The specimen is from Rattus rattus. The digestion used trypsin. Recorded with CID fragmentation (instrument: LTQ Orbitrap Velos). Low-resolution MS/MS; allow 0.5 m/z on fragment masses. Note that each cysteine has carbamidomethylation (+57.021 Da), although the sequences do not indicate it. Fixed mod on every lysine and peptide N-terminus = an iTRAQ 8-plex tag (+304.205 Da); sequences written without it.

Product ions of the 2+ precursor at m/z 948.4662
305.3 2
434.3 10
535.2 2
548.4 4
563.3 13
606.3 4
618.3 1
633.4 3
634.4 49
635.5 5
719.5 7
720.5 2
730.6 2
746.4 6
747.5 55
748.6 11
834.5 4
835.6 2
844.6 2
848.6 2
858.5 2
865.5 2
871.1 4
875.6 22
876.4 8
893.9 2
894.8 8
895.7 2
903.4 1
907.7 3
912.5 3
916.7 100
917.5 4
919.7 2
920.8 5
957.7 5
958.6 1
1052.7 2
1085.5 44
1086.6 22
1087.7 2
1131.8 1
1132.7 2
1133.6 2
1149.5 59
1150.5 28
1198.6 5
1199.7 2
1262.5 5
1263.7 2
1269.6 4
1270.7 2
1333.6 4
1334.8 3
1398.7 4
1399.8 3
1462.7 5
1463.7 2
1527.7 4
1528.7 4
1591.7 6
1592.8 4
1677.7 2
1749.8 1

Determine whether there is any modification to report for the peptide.
Yes. Modification(s): oxidation on M9.

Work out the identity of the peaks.
1149.5,y9
1262.5,y10 +I
1462.7,y12 +EA
434.3,b1 +E
563.3,b2 +E
634.4,b3 +A
747.5,b4 +I
844.6,b5 +P
957.7,b6 +L
606.3,a3
719.5,a4
635.5,b3 M+1
748.6,b4 M+1
958.6,b6 M+1
1150.5,y9 M+1
1263.7,y10 M+1
1463.7,y12 M+1

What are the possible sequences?
EEAIPLPCM(+15.99)CVTR
Confidence: confident
Could also be: none in contention

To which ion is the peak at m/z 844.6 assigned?
m/z 844.6 is b5: the first 5 residues (EEAIP), charge 1+.